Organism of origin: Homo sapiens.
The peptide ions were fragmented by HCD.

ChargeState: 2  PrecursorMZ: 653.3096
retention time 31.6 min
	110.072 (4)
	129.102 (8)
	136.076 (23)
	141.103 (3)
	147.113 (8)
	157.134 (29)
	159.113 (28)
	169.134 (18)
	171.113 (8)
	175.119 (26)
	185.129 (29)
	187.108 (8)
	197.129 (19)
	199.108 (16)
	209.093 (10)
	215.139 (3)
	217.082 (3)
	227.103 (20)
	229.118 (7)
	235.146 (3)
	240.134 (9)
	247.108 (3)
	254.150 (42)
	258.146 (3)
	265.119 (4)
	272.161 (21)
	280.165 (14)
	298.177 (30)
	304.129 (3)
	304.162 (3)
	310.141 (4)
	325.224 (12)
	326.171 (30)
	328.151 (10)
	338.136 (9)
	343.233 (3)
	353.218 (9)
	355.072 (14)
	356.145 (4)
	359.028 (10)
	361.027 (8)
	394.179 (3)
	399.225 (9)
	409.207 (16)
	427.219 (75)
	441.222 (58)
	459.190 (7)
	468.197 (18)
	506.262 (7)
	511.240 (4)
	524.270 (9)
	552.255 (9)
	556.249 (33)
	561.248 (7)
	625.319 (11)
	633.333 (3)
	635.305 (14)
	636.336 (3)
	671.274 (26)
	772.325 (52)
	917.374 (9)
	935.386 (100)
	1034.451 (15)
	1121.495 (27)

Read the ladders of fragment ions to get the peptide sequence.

The precursor sits at m/z 653.3096 with charge 2+, so the neutral mass is 1304.605 Da.

Beginning at water plus a proton (19.018), read the y ions from the C-terminus:
y1 175.119: +156.101 = R
y2 304.162: +129.043 = E
y3 441.222: +137.060 = H
y4 556.249: +115.027 = D
y5 671.274: +115.025 = D
y6 772.325: +101.051 = T
y7 935.386: +163.061 = Y
y8 1034.451: +99.065 = V
y9 1121.495: +87.044 = S
Last y ion to MH+: 184.12 = a gap that could be A + L/I

b ladder (N-terminus first), start = proton (1.007):
b2 185.129: +184.122 = a gap that could be A + L/I
b3 272.161: +87.032 = S

Together the steps give (184.122 Da)SVYTDDHER, with each open stretch written as its mass.

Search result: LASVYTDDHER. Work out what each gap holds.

LA accounts for the 184.122 gap (calc. 184.121).
Peptide mass: 1304.600 Da (calculated).

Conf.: 99%
Assignments:
Imm-H	110.072
Imm-Y	136.076
a2	157.134
int(SV-CO)	159.113
y1	175.119
b2	185.129
int(SV)	187.108
int(TD)	217.082
int(ASV-H2O)	240.134
int(YT-H2O)	247.108
b3-H2O	254.150
int(ASV)	258.146
int(YT)	265.119
b3	272.161
y2	304.162
b4-H2O	353.218
y3	441.222
y7-H2O^2	459.190
y7^2	468.197
y4	556.249
y9^2	561.248
y5	671.274
y6	772.325
y7-H2O	917.374
y7	935.386
y8	1034.451
y9	1121.495